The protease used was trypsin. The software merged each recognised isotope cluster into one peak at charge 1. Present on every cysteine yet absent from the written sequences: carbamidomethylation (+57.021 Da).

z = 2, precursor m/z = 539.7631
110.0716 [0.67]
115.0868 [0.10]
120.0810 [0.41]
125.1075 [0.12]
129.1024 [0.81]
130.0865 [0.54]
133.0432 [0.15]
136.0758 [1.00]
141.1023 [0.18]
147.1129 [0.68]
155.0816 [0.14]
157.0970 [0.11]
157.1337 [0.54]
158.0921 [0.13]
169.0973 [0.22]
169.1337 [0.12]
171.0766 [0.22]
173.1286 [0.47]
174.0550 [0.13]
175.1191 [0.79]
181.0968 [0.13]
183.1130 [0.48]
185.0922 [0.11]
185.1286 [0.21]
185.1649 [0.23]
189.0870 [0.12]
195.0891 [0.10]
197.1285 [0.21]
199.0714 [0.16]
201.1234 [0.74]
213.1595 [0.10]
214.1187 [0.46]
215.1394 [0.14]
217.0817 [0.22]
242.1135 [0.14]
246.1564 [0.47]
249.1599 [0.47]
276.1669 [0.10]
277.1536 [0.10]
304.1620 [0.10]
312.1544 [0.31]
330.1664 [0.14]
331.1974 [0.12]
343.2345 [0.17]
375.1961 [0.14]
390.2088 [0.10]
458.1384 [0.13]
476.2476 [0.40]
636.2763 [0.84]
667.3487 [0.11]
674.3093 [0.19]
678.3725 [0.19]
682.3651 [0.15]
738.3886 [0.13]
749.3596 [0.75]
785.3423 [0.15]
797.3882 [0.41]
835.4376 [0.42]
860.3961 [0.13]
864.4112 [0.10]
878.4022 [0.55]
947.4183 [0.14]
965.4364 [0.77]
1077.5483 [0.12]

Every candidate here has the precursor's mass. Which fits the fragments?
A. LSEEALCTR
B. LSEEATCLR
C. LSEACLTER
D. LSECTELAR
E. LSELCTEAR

LSELCTEAR, labeled E.

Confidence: 99%
Peak identities:
636.2763 → y(5)
175.1191 → y(1)
965.4364 → y(8)
749.3596 → y(6)
201.1234 → b(2)
878.4022 → y(7)
183.1130 → b(2)-18
173.1286 → a(2)
246.1564 → y(2)
476.2476 → y(4)
312.1544 → b(3)-18
133.0432 → imm(C(cam))
375.1961 → y(3)
947.4183 → y(8)-18
330.1664 → b(3)
860.3961 → y(7)-18
158.0921 → y(1)-17